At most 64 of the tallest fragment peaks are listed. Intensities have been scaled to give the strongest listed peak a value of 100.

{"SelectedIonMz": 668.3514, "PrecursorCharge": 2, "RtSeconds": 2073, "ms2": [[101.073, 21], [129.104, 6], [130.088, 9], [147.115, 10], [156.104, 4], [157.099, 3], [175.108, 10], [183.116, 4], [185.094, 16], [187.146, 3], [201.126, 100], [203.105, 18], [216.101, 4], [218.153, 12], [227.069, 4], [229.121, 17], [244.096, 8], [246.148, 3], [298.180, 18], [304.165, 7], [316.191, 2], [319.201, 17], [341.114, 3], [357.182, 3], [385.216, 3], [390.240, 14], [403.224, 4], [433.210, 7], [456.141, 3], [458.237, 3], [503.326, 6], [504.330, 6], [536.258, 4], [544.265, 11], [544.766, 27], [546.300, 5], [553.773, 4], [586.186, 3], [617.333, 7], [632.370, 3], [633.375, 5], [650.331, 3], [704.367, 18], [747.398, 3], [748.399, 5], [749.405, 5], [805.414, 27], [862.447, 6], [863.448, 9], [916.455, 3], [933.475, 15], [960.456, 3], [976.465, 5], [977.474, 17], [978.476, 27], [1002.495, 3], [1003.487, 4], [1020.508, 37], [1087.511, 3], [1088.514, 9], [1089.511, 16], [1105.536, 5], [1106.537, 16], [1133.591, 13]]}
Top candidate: TTLSQTSAIEER (firm, 99%)
Precursor mass error: +15.3 ppm | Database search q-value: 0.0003 | Stretches of unproven order: E11-R12
Ion assignments:
- y9+, 1020.508
- y7+, 805.414
- immonium Q, 101.073
- b2+, 203.105
- b3-H2O+, 298.180
- y6+, 704.367
- b2-H2O+, 185.094
- y8+, 933.475
- y10+, 1133.591
- a2+, 175.108
- y3+, 433.210
- y2+, 304.165
- y5+, 617.333
- y4+, 546.300
- y9-NH3+, 1003.487
- b4+, 403.224
- y9-H2O+, 1002.495
- b4-H2O+, 385.216
- y8-H2O++, 458.237
- y8-NH3+, 916.455
- b3+, 316.191
Probably co-isolated: DIQDNDELATAK (2+), giving y1+ 147.115, y2+ 218.153, b2+ 229.121, y3+ 319.201, b3+ 357.182, y4+ 390.240, y5+ 503.326, y6+ 632.370, y7+ 747.398, y9+ 976.465

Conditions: Experimental condition: material: bacterial cells; medium: meat simulation medium; time: exponential growth phase. Cleaved with trypsin. The instrument in this experiment was Q Exactive HF-X; ions were fragmented by HCD.